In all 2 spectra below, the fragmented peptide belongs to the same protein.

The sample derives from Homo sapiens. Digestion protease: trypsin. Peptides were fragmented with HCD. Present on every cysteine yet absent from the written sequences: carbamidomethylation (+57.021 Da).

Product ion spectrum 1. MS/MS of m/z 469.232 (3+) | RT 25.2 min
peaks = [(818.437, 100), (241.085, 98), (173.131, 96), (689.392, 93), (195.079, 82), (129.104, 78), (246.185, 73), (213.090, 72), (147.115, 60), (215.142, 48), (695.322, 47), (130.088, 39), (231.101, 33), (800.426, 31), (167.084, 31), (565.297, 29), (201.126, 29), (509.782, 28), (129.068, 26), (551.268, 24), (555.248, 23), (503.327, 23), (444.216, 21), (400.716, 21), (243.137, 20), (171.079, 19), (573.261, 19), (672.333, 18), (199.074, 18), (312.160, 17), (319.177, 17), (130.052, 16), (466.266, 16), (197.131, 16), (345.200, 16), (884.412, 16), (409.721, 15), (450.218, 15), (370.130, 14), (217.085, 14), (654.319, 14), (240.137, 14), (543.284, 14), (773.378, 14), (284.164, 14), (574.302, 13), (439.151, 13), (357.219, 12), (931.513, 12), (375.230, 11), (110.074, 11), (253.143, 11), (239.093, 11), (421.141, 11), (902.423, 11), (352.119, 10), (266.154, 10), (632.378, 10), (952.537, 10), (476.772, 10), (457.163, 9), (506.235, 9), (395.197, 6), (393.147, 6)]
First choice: EEESIEGEKEVK [0.99]
Annotation: {"147.115": "y1 +K", "246.185": "y2 +V", "375.230": "y3 +E", "503.327": "y4 +K", "689.392": "y6 +GE", "345.200": "y6++", "818.437": "y7 +E", "409.721": "y7++", "466.266": "y8++ +I", "509.782": "y9++ +S", "574.302": "y10++ +E", "129.104": "y1-H2O", "130.088": "y1-NH3", "357.219": "y3-H2O", "800.426": "y7-H2O", "400.716": "y7-H2O++", "565.297": "y10-H2O++", "241.085": "b2-H2O", "370.130": "b3-H2O", "457.163": "b4-H2O", "231.101": "a2", "173.131": "internal SI-CO", "199.074": "internal ES-H2O", "201.126": "internal SI", "215.142": "internal IE-CO", "217.085": "internal ES", "243.137": "internal IE", "444.216": "internal EGEK"}

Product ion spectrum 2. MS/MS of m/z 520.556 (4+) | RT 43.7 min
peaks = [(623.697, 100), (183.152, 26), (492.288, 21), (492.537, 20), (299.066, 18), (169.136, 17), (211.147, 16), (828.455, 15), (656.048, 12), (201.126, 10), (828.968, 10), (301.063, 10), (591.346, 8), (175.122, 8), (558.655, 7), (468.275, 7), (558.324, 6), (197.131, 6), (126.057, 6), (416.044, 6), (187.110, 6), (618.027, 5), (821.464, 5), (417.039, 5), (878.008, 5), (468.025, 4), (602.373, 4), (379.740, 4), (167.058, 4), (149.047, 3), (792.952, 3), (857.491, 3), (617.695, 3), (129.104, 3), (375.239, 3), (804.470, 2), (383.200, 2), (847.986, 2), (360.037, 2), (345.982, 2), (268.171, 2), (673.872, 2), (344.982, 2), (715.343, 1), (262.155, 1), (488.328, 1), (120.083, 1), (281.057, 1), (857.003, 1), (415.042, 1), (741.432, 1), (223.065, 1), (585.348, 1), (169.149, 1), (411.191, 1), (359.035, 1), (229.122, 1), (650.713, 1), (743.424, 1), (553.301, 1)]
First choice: IPPVAVRLQMSERNILSR [0.99]
Annotation: {"175.122": "y1 +R", "262.155": "y2 +S", "375.239": "y3 +L", "488.328": "y4 +I", "602.373": "y5 +N", "379.740": "y6++ +R", "553.301": "y9++ +MSE", "673.872": "y11++ +LQ", "558.324": "y14+++ +AVR", "591.346": "y15+++ +V", "623.697": "y16+++ +P", "468.025": "y16++++", "656.048": "y17+++ +P", "492.288": "y17++++", "211.147": "b2 +IP", "585.348": "y5-NH3", "792.952": "y13-NH3++", "878.008": "y15-NH3++", "183.152": "a2", "169.136": "internal PV-CO", "197.131": "internal PV", "201.126": "internal LS", "268.171": "internal PVA", "468.275": "y16++++ M+1", "492.537": "y17++++ M+1", "558.655": "y14+++ M+1"}

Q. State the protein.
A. Chromodomain-helicase-DNA-binding protein 4 (CHD4, Q14839).